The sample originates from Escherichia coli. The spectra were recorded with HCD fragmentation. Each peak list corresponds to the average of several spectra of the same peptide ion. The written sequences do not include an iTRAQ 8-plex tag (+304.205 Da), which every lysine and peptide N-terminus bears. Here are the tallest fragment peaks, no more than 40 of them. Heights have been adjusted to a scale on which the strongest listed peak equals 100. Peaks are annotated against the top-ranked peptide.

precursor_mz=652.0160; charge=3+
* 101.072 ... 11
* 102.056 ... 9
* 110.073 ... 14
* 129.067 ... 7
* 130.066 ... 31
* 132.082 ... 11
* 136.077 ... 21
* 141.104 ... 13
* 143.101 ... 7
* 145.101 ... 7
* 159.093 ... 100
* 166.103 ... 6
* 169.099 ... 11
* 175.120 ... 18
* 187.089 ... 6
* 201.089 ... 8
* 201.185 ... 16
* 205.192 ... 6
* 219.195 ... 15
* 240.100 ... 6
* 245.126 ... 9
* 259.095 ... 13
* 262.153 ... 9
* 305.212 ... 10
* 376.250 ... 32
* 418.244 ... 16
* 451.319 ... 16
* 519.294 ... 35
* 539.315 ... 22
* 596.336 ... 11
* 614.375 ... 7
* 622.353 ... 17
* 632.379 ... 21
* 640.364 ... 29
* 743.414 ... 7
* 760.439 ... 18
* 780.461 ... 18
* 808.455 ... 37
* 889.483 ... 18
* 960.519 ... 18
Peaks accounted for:
  175.120 y_1 +R
  262.153 y_2 +S
  418.244 y_4 +GV
  519.294 y_5 +T
  632.379 y_6 +I
  760.439 y_7 +Q
  889.483 y_8 +E
  960.519 y_9 +A
  376.250 b_1 +A
  539.315 b_2 +Y
  640.364 b_3 +T
  808.455 b_5 +PA
  245.126 y_2-NH3
  743.414 y_7-NH3
  622.353 b_3-H2O
  780.461 a_5
  141.104 internal PA-CO
  169.099 internal PA
  201.089 internal AE
  101.072 imm(Q)
  102.056 imm(E)
  136.077 imm(Y)
  159.093 imm(W)
  305.212 cleaved tag
Call: AYTPAWAEQITGVSR
Assignment confidence: high
Mods: only the fixed ones
Molecular formula: C81[13C]7H136N23[15N]O26
Explained intensity: 74%
Cleavages seen: 12 of 14
Source protein: Respiratory nitrate reductase 1 alpha chain (narG, P09152)
Taxon: Escherichia coli